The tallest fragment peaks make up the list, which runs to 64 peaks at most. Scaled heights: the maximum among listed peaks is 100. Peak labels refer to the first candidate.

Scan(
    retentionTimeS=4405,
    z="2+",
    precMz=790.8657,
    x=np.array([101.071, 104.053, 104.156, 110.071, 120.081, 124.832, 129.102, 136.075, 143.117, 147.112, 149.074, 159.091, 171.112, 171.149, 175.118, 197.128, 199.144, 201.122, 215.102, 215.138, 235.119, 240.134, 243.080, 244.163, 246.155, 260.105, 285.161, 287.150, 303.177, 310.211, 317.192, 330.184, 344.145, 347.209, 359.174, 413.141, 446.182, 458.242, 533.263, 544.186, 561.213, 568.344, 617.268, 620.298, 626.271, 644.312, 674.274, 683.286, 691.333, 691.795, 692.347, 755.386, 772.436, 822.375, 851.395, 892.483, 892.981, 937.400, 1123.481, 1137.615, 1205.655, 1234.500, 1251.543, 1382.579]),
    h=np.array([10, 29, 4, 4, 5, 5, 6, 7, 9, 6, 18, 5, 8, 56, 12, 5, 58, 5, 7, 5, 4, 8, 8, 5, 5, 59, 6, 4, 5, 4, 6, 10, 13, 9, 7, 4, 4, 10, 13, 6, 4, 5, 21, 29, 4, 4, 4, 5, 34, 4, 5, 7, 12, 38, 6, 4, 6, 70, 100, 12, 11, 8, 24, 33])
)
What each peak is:
m/z 1123.481: y10
m/z 937.400: y9
m/z 260.105: internal-MQ
m/z 199.144: b2
m/z 171.149: a2
m/z 822.375: y8
m/z 691.333: y7
m/z 1382.579: y12
m/z 104.053: imm. M
m/z 620.298: y6
m/z 1251.543: y11
m/z 617.268: y11-H2O^2
m/z 533.263: y5
m/z 175.118: y1
m/z 101.071: imm. Q
m/z 458.242: b4
m/z 330.184: b3
m/z 359.174: internal-VMQ
m/z 317.192: y3
m/z 246.155: y2
m/z 683.286: y12-NH3^2
m/z 159.091: imm. W
m/z 691.795: y12^2
m/z 626.271: y11^2
m/z 446.182: internal-MQW
m/z 561.213: internal-MQWD
Candidate sequences: {"VVMQWDMASSEAAR": 0.99}
Molecular formula: C66H105N19O22S2 | Precursor mass error: +2.9 ppm | Explained intensity: 72% | Backbone bonds with an ion: 11 of 13 | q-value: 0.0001 | Order not fixed by the main ion series: S10-E11

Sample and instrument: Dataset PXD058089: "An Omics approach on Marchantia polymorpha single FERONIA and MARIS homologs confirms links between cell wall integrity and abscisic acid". Source species: Marchantia polymorpha. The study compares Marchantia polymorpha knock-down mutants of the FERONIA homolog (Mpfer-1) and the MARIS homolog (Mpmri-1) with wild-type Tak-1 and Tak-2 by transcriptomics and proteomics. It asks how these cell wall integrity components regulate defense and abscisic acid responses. Sample details: run type: fraction series; material: thallus with rhizoids; pooled conditions: Tak-1, Tak-2, Mpfer-1, Mpmri-1; extract: strong cation exchange fractionation; fraction: SCX fraction 6. Proteins were cut into peptides with trypsin. Fragment spectra were generated by HCD and measured on Q Exactive Plus.